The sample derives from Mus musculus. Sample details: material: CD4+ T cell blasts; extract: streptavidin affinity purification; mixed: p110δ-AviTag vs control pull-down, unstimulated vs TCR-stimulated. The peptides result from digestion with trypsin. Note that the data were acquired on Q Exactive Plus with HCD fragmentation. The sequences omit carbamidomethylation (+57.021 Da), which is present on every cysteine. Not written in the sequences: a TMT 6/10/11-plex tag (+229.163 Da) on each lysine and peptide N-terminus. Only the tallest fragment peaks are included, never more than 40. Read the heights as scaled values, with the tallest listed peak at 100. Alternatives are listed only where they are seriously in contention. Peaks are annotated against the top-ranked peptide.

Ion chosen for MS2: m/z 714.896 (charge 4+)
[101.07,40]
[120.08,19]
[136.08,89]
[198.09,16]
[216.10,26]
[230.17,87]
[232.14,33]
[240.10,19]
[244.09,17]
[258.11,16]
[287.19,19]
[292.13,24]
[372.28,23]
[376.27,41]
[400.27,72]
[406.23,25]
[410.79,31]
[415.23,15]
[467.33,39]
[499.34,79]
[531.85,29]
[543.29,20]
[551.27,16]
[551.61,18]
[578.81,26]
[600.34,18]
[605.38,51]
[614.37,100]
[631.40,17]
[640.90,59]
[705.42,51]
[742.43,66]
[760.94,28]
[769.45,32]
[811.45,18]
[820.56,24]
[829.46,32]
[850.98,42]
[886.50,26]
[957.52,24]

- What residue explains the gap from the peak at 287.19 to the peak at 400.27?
  Gap of 113.08 observed, consistent with residue mass 113.08 for leucine or isoleucine (L/I).

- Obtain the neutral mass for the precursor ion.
  2855.555 Da, from (m/z − 1.00728) × 4.

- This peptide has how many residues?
  19 residues long.

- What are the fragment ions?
  376.27 = y1 +K, 820.56 = y3 +SK, 410.79 = y3 2+, 467.33 = y4 2+ +I, 531.85 = y5 2+ +E, 605.38 = y6 2+ +F, 640.90 = y7 2+ +A, 705.42 = y8 2+ +E, 769.45 = y9 2+ +Q, 850.98 = y10 2+ +Y, 886.50 = y11 2+ +A, 287.19 = b1 +G, 400.27 = b2 +I, 499.34 = b3 +V, 614.37 = b4 +D, 742.43 = b5 +Q, 829.46 = b6 +S, 957.52 = b7 +Q, 760.94 = y9-NH3 2+, 811.45 = b6-H2O, 372.28 = a2, 198.09 = internal QS-H2O, 216.10 = internal QS, 240.10 = internal QE-H2O, 244.09 = internal DQ, 258.11 = internal QE, 292.13 = internal YQ, 101.07 = immonium Q, 120.08 = immonium F, 136.08 = immonium Y, 230.17 = intact tag

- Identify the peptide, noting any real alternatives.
  #1 GIVDQSQQAYQEAFEISKK - 0.99

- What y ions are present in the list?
  y1, y3, y4, y5, y6, y7, y8, y9, y10 and y11.

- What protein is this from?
  14-3-3 protein zeta/delta (Ywhaz, P63101), residues 140 to 158.

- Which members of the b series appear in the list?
  b1, b2, b3, b4, b5, b6 and b7.

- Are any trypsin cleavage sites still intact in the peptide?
  1, after K18.